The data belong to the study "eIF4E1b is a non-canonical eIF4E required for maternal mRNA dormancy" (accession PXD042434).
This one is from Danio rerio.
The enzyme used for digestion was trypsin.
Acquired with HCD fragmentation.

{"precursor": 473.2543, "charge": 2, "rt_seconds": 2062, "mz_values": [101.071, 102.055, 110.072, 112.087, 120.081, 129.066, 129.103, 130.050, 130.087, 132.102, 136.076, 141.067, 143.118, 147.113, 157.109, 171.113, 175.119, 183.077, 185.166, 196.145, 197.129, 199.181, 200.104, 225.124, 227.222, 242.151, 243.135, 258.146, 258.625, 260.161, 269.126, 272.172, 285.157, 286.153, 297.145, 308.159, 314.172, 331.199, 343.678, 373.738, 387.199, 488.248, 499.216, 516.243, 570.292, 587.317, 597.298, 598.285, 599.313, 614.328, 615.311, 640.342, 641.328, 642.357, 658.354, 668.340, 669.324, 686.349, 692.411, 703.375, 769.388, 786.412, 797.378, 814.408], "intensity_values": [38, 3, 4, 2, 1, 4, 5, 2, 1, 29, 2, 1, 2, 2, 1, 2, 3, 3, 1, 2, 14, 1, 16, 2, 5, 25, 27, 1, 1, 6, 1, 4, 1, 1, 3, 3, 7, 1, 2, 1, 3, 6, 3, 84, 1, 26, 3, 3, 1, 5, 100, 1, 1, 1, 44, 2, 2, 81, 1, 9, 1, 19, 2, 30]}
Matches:
1. RETEVAQL 99%
Modified residues: none; Molecular formula: C39H68N12O15; Calculated monoisotopic mass: 944.4927 Da; Precursor error: +1.4 ppm; Intensity explained: 87%; Backbone bonds with an ion: 6 of 7; Protein's organism: Danio rerio; Measured neutral mass: 944.494 Da; Specificity: one end was not made by the enzyme
Ion assignments: immonium Q (101.071), immonium E (102.055), immonium R-NH3 (112.087), y1 (132.102), internal VA-CO (143.118), internal VA (171.113), internal AQ (200.104), y2-H2O (242.151), y2-NH3 (243.135), b4(2+) (258.625), y2 (260.161), b2-NH3 (269.126), b2 (286.153), b5(2+) (308.159), y3-NH3 (314.172), y3 (331.199), b6(2+) (343.678), b3 (387.199), a4 (488.248), b4-NH3 (499.216), b4 (516.243), a5 (587.317), b5-H2O (597.298), b5-NH3 (598.285), b5 (615.311), a6 (658.354), b6-H2O (668.340), b6-NH3 (669.324), b6 (686.349), a7 (786.412), b7-NH3 (797.378), b7 (814.408)